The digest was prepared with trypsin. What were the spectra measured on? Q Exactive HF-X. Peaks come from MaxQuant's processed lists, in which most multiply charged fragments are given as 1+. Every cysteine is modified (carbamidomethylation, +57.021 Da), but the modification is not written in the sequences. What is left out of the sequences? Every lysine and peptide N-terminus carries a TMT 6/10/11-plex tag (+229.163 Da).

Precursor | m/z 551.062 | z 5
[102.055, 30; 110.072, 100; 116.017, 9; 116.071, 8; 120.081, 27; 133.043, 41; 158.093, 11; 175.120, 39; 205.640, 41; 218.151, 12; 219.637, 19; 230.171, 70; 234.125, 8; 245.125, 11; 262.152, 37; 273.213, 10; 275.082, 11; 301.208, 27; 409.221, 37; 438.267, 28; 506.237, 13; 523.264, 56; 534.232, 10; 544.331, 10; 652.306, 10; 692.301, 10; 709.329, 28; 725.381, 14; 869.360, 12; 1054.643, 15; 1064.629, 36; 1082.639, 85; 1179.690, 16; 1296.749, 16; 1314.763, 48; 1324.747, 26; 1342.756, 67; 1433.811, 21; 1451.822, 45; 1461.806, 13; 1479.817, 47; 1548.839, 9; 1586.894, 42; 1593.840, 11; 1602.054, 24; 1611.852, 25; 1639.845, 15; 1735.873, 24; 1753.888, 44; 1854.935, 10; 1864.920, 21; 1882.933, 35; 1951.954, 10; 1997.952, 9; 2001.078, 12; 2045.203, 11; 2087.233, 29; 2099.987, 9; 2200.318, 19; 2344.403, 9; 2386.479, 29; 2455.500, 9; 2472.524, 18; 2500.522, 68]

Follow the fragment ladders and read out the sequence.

Precursor m/z 551.062 at 5+ works out to 2750.274 Da neutral mass.

Reading from the C-terminal end, the y series starts at water plus a proton (19.018):
y1 175.120: +156.102 = R
y2 262.152: +87.032 = S
y3 409.221: +147.069 = F
y4 523.264: +114.043 = N
y5 652.306: +129.042 = E
y6 709.329: +57.023 = G
y7 869.360: +160.031 = C(+57.02)
Difference between MH+ and the last y ion: 1881.92 = an open gap

b-ion series, N-terminus onward, starting at 1.007 (a proton):
b1 301.208: +300.201 = A with the terminal +229.16
b2 438.267: +137.059 = H
b? 725.381: +287.114 = a gap that could be T + W
b? 1082.639: +357.258 = K(+229.16)
b? 1179.690: +97.051 = P
b? 1342.756: +163.066 = Y
b? 1479.817: +137.061 = H
b? 1639.845: +160.028 = C(+57.02)
b? 1753.888: +114.043 = N
b? 1882.933: +129.045 = E
b? 2099.987: +217.054 = a gap that could be C(+57.02) + G

From these steps alone: AH[gap 287.114]KPYHCNECGENFSR.

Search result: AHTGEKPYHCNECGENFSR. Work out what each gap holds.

287.114 = TGE (calculated 287.112)
Peptide mass: 2750.270 Da (calculated).

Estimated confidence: secure
Interpreted peaks: 102.055 [imm E]; 110.072 [imm H]; 120.081 [imm F]; 133.043 [imm C(cam)]; 158.093 [y1-NH3+]; 175.120 [y1+]; 219.637 [b2++]; 230.171 [whole tag]; 245.125 [y2-NH3+]; 262.152 [y2+]; 273.213 [a1+]; 275.082 [int. CN]; 301.208 [b1+]; 409.221 [y3+]; 438.267 [b2+]; 506.237 [y4-NH3+]; 523.264 [y4+]; 544.331 [int. GEK]; 652.306 [y5+]; 692.301 [y6-NH3+]; 709.329 [y6+]; 725.381 [b5+]; 869.360 [y7+]; 1054.643 [a6+]; 1064.629 [b6-H2O+]; 1082.639 [b6+]; 1179.690 [b7+]; 1314.763 [a8+]; 1324.747 [b8-H2O+]; 1342.756 [b8+]; 1451.822 [a9+]; 1461.806 [b9-H2O+]; 1479.817 [b9+]; 1611.852 [a10+]; 1639.845 [b10+]; 1735.873 [b11-H2O+]; 1753.888 [b11+]; 1854.935 [a12+]; 1864.920 [b12-H2O+]; 1882.933 [b12+]; 2099.987 [b14+]